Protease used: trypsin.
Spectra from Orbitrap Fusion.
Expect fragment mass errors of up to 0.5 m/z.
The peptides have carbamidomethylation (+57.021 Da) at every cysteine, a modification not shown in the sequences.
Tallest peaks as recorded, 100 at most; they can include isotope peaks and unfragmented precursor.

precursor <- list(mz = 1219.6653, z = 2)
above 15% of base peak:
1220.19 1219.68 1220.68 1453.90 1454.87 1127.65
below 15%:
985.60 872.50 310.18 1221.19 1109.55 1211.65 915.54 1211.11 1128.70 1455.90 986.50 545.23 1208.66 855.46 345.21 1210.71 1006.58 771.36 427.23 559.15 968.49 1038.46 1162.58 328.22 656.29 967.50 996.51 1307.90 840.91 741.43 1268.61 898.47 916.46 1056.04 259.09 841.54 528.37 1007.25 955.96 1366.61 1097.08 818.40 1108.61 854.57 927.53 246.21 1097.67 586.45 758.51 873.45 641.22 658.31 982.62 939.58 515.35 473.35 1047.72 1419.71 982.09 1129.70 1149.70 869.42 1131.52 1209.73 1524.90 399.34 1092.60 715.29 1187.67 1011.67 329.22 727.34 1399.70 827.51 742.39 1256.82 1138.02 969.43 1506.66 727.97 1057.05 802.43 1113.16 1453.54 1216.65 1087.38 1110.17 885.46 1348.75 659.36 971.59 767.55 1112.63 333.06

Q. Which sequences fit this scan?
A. ITIVTDDNIPTKPDNNTAGLVVK
Assignment confidence: 99%

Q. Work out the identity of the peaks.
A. 1453.90 y14, 1454.87 y14+i, 1127.65 y11, 985.60 b9, 872.50 b8, 310.18 b3-H2O, 915.54 y9, 1128.70 y11+i, 986.50 b9+i, 855.46 b8-NH3, 345.21 y3, 1210.71 precursor-H2O(2+), 1006.58 y19(2+), 427.23 b4, 968.49 b9-NH3, 328.22 b3, 967.50 b9-H2O, 840.91 y16(2+), 741.43 b7-NH3, 916.46 y9+i, 1056.04 y20(2+), 528.37 b5, 955.96 y18(2+), 1097.08 b21(2+), 854.57 b8-H2O, 246.21 y2, 586.45 y6, 758.51 b7, 873.45 b8+i, 515.35 y5, 399.34 a4, 742.39 b7-NH3+i, 969.43 b9-NH3+i, 1112.63 y21(2+)

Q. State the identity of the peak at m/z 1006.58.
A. The peak at m/z 1006.58 belongs to y19(2+), i.e. the last 19 residues (TDDNIPTKPDNNTAGLVVK), charge 2+.